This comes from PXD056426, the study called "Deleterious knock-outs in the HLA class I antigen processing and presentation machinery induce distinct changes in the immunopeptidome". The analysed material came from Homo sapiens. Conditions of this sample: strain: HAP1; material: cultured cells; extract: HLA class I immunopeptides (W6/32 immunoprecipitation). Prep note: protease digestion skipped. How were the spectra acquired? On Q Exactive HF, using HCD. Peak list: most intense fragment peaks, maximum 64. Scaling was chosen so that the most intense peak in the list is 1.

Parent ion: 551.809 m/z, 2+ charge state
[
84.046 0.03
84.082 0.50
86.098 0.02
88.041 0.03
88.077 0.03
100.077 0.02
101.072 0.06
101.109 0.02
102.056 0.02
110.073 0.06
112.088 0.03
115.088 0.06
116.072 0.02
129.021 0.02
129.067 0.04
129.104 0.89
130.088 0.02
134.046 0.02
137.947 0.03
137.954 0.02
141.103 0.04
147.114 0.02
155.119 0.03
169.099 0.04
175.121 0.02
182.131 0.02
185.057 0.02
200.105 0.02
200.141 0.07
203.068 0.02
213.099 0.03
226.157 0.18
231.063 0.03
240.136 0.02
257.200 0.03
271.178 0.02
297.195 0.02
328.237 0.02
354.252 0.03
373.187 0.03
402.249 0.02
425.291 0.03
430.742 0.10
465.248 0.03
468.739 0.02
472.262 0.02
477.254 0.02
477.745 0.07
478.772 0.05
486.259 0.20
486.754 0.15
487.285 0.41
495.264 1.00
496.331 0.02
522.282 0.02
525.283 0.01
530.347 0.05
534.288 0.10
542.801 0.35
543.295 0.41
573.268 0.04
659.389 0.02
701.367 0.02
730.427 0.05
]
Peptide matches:
1) ESRAEKNRL, 99%
Modifications: none
Formula: C44H79N17O16
Theoretical neutral mass: 1101.5891 Da
Bond coverage: 6 of 8
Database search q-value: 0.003
From protein: Sulfhydryl oxidase 1 (QSOX1, O00391)
Taxon: Homo sapiens
Observed mass: 1101.603 Da
Order not fixed by the main ion series: S2-R3, N7-R8
Identified fragments:
y3+ +NRL 402.249
y4+ +K 530.347
y5+ +E 659.389
y6+ +A 730.427
y8++ +SR 487.285
b3+ +ESR 373.187
b5+ +AE 573.268
b6+ +K 701.367
b8++ +NR 486.259
y2-NH3+ 271.178
y8-NH3++ 478.772
b8-H2O++ 477.254
b8-NH3++ 477.745
a1+ 102.056
parent-H2O++ 542.801
parent-NH3++ 543.295
Imm-E-H2O 84.046
Imm-K-NH3 84.082
Imm-L/I 86.098
Imm-K 101.109
Imm-R-NH3 112.088
b8++ isotope 486.754